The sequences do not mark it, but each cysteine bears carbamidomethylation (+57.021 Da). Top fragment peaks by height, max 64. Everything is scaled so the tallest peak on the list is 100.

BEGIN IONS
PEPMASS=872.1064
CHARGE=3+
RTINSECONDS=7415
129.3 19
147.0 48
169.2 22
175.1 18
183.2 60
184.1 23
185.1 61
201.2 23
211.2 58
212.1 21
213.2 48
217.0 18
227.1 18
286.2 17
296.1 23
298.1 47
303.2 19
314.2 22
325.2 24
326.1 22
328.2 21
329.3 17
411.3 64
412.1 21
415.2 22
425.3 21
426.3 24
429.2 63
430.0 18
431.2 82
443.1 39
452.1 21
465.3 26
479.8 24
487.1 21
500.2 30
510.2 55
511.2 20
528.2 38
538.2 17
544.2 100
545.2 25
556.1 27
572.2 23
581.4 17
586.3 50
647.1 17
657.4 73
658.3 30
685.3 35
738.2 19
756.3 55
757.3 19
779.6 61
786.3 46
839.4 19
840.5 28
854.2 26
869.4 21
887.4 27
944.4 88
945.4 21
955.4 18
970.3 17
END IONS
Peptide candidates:
1) LVDTVPTDELEALNCGTELLQQR - 0.99
PTMs: only the fixed ones | Monoisotopic mass: 2613.2956 Da | Error: +0.7 ppm | Bonds covered: 13 of 22 | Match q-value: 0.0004 | From protein: RecQ-like DNA helicase BLM (Blm, O88700) | Position in protein: 387-409 | Order not fixed by the main ion series: L1-V2, P6-N14
Ion assignments: 175.1 y1 +R | 303.2 y2 +Q | 431.2 y3 +Q | 544.2 y4 +L | 657.4 y5 +L | 786.3 y6 +E | 887.4 y7 +T | 944.4 y8 +G | 213.2 b2 +LV | 328.2 b3 +D | 429.2 b4 +T | 528.2 b5 +V | 756.3 b14^2 | 869.4 y7-18 | 185.1 a2 | 970.3 b9 or b18-18^2 | 430.0 b4 iso1 | 545.2 y4 iso1 | 658.3 y5 iso1 | 945.4 y8 iso1

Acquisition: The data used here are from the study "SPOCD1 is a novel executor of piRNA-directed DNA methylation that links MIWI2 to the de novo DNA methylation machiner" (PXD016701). The sample originates from Mus musculus. The sample: material: foetal testis; time: embryonic day 16.5; genotype: Spocd1 HA-tagged (Spocd1HA/+); treatment: benzonase; extract: anti-HA immunoprecipitation. The peptides come from proteins digested with trypsin. Instrument: Orbitrap Fusion Lumos, HCD. Fragment m/z values are accurate only to about 0.5.